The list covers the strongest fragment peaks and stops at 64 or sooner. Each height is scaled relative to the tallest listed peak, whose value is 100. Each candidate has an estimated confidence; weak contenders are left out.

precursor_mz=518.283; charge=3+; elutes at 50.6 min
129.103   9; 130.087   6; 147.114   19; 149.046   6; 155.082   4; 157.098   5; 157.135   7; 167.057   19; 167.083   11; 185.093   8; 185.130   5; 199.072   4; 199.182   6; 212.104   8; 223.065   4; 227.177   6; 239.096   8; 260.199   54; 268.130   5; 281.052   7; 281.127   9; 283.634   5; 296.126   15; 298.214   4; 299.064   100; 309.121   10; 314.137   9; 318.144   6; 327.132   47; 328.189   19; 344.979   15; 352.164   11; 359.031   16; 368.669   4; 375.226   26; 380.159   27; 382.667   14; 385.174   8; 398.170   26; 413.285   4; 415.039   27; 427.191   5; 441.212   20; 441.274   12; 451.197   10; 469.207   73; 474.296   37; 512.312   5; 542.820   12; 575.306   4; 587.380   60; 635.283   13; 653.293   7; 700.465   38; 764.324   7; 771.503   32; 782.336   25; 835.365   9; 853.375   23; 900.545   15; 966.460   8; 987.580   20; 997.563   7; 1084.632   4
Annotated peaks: 129.103 [y1-H2O] | 130.087 [y1-NH3] | 147.114 [y1] | 155.082 [b2] | 157.098 [int PS-CO] | 157.135 [int AL-CO] | 167.083 [int PS-H2O] | 185.093 [int PS] | 185.130 [int AL] | 199.182 [int LL-CO] | 212.104 [b3] | 227.177 [int LL] | 260.199 [y2] | 296.126 [int PSE-H2O] | 298.214 [int ALL] | 309.121 [b4-H2O] | 314.137 [int PSE] | 327.132 [b4] | 328.189 [int LVD] | 375.226 [y3] | 380.159 [b5-H2O] | 385.174 [int APSE] | 398.170 [b5] | 441.212 [a6] | 441.274 [int LLVD] | 451.197 [b6-H2O] | 469.207 [b6] | 474.296 [y4] | 542.820 [y10++] | 587.380 [y5] | 635.283 [b8-H2O] | 653.293 [b8] | 700.465 [y6] | 764.324 [b9-H2O] | 771.503 [y7] | 782.336 [b9] | 835.365 [b10-H2O] | 853.375 [b10] | 900.545 [y8] | 966.460 [b11] | 987.580 [y9] | 1084.632 [y10]
Top candidate: PGGDAAPSEALLVDIK
Estimated probability: 0.99
Modified residues: none
Chemical formula: C68H113N17O24
Theoretical neutral mass: 1551.8144 Da
Backbone bonds with an ion: 14 of 15
From protein: G2 and S phase-expressed protein 1 (GTSE1, Q9NYZ3)
Residues: 634-649
Species: Homo sapiens
Neutral mass: 1551.827 Da

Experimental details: organism=Homo sapiens. The protease here was trypsin. Fragment ions were generated by HCD.